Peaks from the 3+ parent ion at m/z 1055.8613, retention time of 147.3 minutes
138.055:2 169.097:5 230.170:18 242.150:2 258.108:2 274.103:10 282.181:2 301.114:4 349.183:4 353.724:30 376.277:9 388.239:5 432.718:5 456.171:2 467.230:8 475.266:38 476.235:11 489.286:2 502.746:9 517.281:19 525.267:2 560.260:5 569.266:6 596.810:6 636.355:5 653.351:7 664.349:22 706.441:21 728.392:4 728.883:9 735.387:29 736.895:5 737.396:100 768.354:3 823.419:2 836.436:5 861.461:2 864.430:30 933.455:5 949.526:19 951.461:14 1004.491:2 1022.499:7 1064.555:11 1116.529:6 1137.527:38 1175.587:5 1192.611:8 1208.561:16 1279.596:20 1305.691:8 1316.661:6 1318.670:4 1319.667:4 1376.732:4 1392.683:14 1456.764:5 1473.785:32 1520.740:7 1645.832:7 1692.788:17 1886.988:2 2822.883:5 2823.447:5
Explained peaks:
376.277  y1 +K[TMT6plex]
706.441  y4 +SSR
353.724  y4^2
949.526  y7 +AGD
475.266  y7^2
1064.555  y8 +D
1192.611  y9 +Q
596.810  y9^2
1305.691  y10 +L
653.351  y10^2
1376.732  y11 +A
1473.785  y12 +P
737.396  y12^2
1645.832  y14 +GD
823.419  y14^2
1886.988  y16 +LQ
388.239  b2 +[TMT6plex]-GT
517.281  b3 +E
664.349  b4 +F
735.387  b5 +A
864.430  b6 +E
951.461  b7 +S
1022.499  b8 +A
1137.527  b9 +D
1208.561  b10 +A
1279.596  b11 +A
1392.683  b12 +L
1520.740  b13 +Q
1692.788  b15 +GD
861.461  y6-NH3
1175.587  y9-NH3
1456.764  y12-NH3
728.392  y12-H2O^2
728.883  y12-NH3^2
933.455  b7-H2O
1004.491  b8-H2O
489.286  a3
636.355  a4
836.436  a6
169.097  internal PA
242.150  internal LQ
258.108  internal ADA
274.103  internal SAD
282.181  internal PAL
301.114  internal QGD
525.267  internal PALQD
230.170  cleaved tag
First choice: [TMT6plex]-GTEFAESADAALQGDPALQDAGDSSRK[TMT6plex] (secure)
PTMs: a TMT 6/10/11-plex tag on the N-terminus and a TMT 6/10/11-plex tag on K27
Formula: C127[13C]8H215N35[15N]2O50
Error: -0.2 ppm
Protein: Glycophorin-C (GYPC, P04921)
Residues: 98-124
Protein's organism: Homo sapiens
Neutral mass: 3164.562 Da

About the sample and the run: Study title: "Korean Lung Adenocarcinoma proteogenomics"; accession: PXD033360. Biological source: Homo sapiens. The digestion used trypsin. Instrument: Q Exactive (fragmentation by HCD).